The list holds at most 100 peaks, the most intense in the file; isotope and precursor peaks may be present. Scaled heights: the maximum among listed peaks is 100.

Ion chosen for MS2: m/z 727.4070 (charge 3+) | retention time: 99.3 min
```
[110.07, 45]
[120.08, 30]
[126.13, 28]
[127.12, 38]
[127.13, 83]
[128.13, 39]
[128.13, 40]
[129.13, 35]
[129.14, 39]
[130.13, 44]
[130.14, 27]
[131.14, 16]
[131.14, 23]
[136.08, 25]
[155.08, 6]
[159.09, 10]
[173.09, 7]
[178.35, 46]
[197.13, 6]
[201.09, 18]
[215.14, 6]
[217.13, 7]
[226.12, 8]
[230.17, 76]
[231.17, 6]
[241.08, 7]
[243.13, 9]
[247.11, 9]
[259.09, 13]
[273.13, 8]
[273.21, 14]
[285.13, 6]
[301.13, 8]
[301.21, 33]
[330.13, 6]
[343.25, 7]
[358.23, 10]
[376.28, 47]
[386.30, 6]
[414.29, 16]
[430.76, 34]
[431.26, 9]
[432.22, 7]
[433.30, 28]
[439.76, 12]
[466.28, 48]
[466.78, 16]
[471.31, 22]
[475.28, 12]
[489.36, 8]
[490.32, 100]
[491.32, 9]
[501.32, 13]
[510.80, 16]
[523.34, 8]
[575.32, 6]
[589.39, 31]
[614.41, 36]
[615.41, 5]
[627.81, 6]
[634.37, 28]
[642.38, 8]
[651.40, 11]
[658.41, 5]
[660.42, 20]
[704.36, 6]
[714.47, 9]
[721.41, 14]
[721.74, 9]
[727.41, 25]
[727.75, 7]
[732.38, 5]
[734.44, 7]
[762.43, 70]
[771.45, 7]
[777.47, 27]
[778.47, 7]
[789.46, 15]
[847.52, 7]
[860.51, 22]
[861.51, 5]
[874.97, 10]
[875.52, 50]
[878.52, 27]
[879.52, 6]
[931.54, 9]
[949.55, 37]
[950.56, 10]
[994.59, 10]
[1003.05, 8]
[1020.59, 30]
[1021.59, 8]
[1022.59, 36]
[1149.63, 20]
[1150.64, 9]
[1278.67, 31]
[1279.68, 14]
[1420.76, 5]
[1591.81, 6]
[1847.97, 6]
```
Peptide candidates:
* [TMT6plex]-LGTIYTAAEEIEAVGGK[TMT6plex]: confident
PTMs: a TMT 6/10/11-plex tag on the N-terminus and a TMT 6/10/11-plex tag on K17
Theoretical neutral mass: 2179.2142 Da
Precursor error: -6.9 ppm
Intensity explained: 59%
Backbone bonds with an ion: 15 of 16
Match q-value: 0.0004
From protein: Hydroxysteroid dehydrogenase-like protein 2 (HSDL2, Q6YN16)
Taxon: Homo sapiens
Observed mass: 2179.199 Da
Stretches of unproven order: G2-T3
Peak annotations:
- reporter, 126.13
- reporter, 127.12
- reporter, 127.13
- reporter, 128.13
- reporter, 128.13
- reporter, 129.13
- reporter, 129.14
- reporter, 130.13
- reporter, 130.14
- reporter, 131.14
- reporter, 131.14
- imm. Y, 136.08
- whole tag, 230.17
- whole tag isotope, 231.17
- int AEE, 330.13
- b1, 343.25
- y1, 376.28
- y2, 433.30
- y3, 490.32
- y3 isotope, 491.32
- b3, 501.32
- y4, 589.39
- b4, 614.41
- b4 isotope, 615.41
- y5, 660.42
- parent-H2O+++, 721.41
- parent-H2O+++ isotope, 721.74
- parent+++, 727.41
- parent+++ isotope, 727.75
- y6-H2O, 771.45
- b5, 777.47
- b5 isotope, 778.47
- y6, 789.46
- b6-H2O, 860.51
- b6-H2O isotope, 861.51
- b6, 878.52
- b6 isotope, 879.52
- b7-H2O, 931.54
- b7, 949.55
- b7 isotope, 950.56
- b8, 1020.59
- b8 isotope, 1021.59
- b9, 1149.63
- b9 isotope, 1150.64
- b10, 1278.67
- b10 isotope, 1279.68

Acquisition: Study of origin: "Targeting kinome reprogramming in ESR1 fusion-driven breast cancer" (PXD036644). The study covers Homo sapiens and Mus musculus. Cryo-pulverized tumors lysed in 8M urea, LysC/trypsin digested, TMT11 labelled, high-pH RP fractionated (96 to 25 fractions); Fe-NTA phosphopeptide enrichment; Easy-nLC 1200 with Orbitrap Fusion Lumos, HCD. Conditions of this sample: material: patient-derived xenograft tumor; clinical group: ER-positive breast cancer; fraction: 04. The proteins were cleaved with trypsin. Fragmentation used: HCD.